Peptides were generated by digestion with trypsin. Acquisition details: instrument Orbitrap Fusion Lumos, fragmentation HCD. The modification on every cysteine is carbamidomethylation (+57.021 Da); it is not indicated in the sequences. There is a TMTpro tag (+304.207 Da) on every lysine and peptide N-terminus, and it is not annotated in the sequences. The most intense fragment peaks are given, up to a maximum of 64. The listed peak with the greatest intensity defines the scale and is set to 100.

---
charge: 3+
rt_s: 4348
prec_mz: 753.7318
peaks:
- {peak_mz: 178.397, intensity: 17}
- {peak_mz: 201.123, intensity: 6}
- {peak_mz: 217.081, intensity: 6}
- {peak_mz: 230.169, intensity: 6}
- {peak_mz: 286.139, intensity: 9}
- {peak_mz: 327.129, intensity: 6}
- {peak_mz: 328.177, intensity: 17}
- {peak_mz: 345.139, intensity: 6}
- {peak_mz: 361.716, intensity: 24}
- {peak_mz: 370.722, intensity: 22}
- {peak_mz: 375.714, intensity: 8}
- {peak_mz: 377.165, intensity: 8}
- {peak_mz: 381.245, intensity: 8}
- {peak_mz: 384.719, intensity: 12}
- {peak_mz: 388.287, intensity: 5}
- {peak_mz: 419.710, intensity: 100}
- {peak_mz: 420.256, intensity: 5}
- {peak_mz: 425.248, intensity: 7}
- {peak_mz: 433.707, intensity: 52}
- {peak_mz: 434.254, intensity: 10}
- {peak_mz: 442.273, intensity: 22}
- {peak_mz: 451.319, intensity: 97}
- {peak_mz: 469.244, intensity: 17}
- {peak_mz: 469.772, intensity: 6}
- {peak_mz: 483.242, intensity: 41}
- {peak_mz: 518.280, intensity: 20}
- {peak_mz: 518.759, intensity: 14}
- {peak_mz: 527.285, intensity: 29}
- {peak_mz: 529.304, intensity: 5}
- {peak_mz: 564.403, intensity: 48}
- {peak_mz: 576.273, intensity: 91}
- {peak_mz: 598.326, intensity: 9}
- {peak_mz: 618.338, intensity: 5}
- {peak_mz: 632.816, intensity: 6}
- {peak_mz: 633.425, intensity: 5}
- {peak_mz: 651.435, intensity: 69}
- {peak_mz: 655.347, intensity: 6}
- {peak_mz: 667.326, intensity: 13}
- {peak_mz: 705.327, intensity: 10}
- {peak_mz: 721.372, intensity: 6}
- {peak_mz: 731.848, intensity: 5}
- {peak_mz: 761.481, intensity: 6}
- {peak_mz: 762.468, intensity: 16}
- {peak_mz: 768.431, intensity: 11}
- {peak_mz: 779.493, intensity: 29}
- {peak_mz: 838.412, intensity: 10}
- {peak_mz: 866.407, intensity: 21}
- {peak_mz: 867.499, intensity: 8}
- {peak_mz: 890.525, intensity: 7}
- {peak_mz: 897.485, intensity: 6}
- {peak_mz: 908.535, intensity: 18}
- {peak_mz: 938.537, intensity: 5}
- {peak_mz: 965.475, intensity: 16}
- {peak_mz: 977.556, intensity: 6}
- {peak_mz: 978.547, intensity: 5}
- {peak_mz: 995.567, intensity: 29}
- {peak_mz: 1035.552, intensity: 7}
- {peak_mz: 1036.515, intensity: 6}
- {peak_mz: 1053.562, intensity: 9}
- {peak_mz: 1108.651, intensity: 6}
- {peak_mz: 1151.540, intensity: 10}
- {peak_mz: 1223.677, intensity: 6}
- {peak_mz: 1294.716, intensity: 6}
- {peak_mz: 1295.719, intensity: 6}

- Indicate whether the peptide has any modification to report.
  Yes, the following: phosphorylation on S3.

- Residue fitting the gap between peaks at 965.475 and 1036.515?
  gap=71.040; residue=alanine (A); residue mass=71.037

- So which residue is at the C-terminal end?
  K (lysine).

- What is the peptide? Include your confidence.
  HSS[+79.9663]GIVADLSEQSLK
Confidence: probable
Alternative assignments: none

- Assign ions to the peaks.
  201.123 is int LS; 217.081 is int SE; 286.139 is int VAD; 327.129 is int SEQ-H2O; 328.177 is b4-H3PO4²⁺; 345.139 is int SEQ; 377.165 is b4²⁺; 381.245 is y4-H2O²⁺; 384.719 is b5-H3PO4²⁺; 433.707 is b5²⁺; 434.254 is b6-H3PO4²⁺; 442.273 is b1; 451.319 is y1; 469.772 is b7-H3PO4²⁺; 483.242 is b6²⁺; 518.759 is b7²⁺; 527.285 is b8-H3PO4²⁺; 529.304 is b2; 564.403 is y2; 576.273 is b8²⁺; 598.326 is b3-H3PO4; 632.816 is b9²⁺; 633.425 is y3-H2O; 651.435 is y3; 655.347 is b4-H3PO4; 667.326 is b10-H2O²⁺; 731.848 is b11-H2O²⁺; 761.481 is y4-H2O; 762.468 is y4-NH3; 768.431 is b5-H3PO4; 779.493 is y4; 838.412 is a5; 866.407 is b5; 867.499 is b6-H3PO4; 890.525 is y5-H2O; 908.535 is y5; 938.537 is b7-H3PO4; 965.475 is b6; 977.556 is y6-H2O; 978.547 is y6-NH3; 995.567 is y6; 1036.515 is b7; 1053.562 is b8-H3PO4; 1108.651 is y7; 1151.540 is b8; 1223.677 is y8; 1294.716 is y9; 1295.719 is y9 isotope

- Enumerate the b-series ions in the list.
  b1, b2, b4, b5, b6, b7, b8 and b9.